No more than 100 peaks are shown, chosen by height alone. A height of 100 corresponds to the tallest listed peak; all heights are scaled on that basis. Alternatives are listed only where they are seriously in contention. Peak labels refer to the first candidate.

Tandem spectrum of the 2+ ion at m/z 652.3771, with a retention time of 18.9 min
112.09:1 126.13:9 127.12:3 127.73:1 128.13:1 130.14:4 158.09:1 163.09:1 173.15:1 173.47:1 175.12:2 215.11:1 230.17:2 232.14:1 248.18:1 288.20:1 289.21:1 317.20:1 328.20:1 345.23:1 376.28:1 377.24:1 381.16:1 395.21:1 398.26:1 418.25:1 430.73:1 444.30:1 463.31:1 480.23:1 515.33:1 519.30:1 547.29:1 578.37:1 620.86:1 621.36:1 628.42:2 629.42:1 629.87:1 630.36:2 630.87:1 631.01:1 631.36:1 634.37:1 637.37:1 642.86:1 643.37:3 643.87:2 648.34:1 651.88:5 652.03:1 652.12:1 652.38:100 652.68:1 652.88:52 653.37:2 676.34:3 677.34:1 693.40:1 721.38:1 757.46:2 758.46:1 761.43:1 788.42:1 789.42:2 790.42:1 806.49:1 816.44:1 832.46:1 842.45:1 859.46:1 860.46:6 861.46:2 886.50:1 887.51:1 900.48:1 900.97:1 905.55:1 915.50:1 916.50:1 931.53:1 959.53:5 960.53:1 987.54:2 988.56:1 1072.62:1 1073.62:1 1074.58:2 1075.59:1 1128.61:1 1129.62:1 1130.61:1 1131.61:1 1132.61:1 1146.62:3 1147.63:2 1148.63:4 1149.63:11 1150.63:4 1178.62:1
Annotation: y1 at 175.12, y2 at 232.14, y3 at 345.23, y4 at 444.30, y5 at 515.33, y6 at 628.42, y7 at 757.46, y8 at 886.50, y9 at 987.54, b1 at 317.20, b2 at 418.25, b3 at 547.29, b4 at 676.34, b5 at 789.42, b6 at 860.46, b7 at 959.53, b8 at 1072.62, b9 at 1129.62, y1-17 at 158.09, y2-17 at 215.11, y3-17 at 328.20, b6-18 at 842.45, a1 at 289.21, a3 at 519.30, a4 at 648.34, a5 at 761.43, a6 at 832.46, a7 at 931.53, precursor-18^2+ at 643.37, precursor^2+ at 652.38, Imm-R-17 at 112.09, whole tag at 230.17, reporter ion at 126.13, reporter ion at 127.12, reporter ion at 128.13, reporter ion at 130.14, y6 isotope at 629.42, precursor-18^2+ isotope at 643.87, precursor^2+ isotope at 652.88, precursor^2+ 2nd isotope at 653.37, b4 isotope at 677.34, y7 isotope at 758.46, b5 isotope at 790.42, b6 isotope at 861.46, y8 isotope at 887.51, b7 isotope at 960.53, b8 isotope at 1073.62
First choice: (tmt)-STEELAVIGR
Estimated probability: 0.99
Modifications: a TMT 6/10/11-plex tag on the N-terminus; Monoisotopic mass: 1302.7346 Da; Error: +3.9 ppm; Intensity explained: 80%; Bonds covered: 9 of 9; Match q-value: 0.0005; From protein: Uncharacterized protein (CHLRE_03g200250v5, A8IXQ5); Neutral mass: 1302.740 Da

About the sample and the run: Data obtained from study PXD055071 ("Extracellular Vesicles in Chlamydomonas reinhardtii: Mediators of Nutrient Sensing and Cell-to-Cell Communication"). Organism: Chlamydomonas reinhardtii. The digesting enzyme was trypsin. Spectra from Orbitrap Fusion, fragmentation method HCD.